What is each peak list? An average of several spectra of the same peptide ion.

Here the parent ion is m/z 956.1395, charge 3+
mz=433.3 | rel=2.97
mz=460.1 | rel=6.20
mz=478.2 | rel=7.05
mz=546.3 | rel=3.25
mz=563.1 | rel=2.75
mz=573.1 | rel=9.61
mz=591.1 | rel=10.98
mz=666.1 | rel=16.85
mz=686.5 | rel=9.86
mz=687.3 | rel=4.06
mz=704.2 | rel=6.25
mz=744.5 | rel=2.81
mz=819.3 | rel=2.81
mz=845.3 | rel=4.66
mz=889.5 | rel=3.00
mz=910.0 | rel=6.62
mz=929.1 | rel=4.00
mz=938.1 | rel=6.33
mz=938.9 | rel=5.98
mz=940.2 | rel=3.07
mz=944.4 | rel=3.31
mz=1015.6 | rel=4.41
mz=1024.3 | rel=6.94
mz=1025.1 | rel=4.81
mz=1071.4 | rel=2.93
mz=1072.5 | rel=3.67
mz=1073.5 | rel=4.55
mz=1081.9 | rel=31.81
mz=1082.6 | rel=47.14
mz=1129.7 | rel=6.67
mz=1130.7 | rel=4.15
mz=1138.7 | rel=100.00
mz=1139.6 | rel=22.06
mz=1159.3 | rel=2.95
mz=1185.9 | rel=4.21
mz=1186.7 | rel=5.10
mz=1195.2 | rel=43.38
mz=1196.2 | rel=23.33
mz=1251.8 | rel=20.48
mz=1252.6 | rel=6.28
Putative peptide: SGGYLIIDQTEAMTTVDINTGAFVGHR (prob. 0.90)
PTMs: none; Calculated monoisotopic mass: 2865.3967 Da; Matched intensity: 57%; Residues the ladder does not order: S1-Y4, Q9-T10, A12-M13, T14-D17, I18-R27
Peaks accounted for: 460.1 -> b5-H2O, 478.2 -> b5, 573.1 -> b6-H2O, 591.1 -> b6, 686.5 -> y6 or b7-H2O, 704.2 -> b7, 744.5 -> y14++, 819.3 -> b8, 845.3 -> y16++, 910.0 -> y17++, 1071.4 -> y10, 1081.9 -> y20++, 1138.7 -> y21++, 1195.2 -> y22++, 1251.8 -> y23++

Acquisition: The biological source of the sample is Escherichia coli. Fragmentation | CID. Fragments were measured at unit resolution, so match them within 0.5 m/z.